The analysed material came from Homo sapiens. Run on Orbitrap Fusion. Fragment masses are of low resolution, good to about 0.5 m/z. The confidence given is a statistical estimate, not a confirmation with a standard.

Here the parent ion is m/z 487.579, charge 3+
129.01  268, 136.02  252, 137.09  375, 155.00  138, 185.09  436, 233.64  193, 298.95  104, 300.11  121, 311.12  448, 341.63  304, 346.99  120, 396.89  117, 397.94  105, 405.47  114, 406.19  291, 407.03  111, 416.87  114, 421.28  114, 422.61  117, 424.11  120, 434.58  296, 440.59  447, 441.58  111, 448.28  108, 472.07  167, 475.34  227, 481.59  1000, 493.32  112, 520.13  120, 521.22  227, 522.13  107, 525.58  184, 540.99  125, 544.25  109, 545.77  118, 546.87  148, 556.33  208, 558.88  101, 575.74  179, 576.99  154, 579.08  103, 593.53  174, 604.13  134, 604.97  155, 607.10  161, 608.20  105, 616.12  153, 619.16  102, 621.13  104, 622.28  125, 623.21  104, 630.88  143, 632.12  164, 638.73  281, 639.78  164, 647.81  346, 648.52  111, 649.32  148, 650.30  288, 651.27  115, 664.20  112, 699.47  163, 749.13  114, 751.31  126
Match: R[+10.0083]SGPLEESER[+10.0083]DR[+10.0083], secure
Cleavages seen: 7 of 11
Source protein: Coiled-coil domain-containing protein 9 (CCDC9, Q9Y3X0)
Measured neutral mass: 1459.715 Da
Residues the ladder does not order: S2-G3, P4-L5, S8-R10
Peak annotations:
m/z 185.09: y1
m/z 300.11: y2
m/z 341.63: y5(2+)
m/z 406.19: y6(2+)
m/z 575.74: y9(2+)
m/z 647.81: y11(2+)
m/z 311.12: b3
m/z 521.22: b5
m/z 650.30: b6
m/z 638.73: b11(2+) or y11-H2O(2+)
m/z 481.59: precursor-H2O(3+)
m/z 522.13: b5 M+1
m/z 651.27: b6 M+1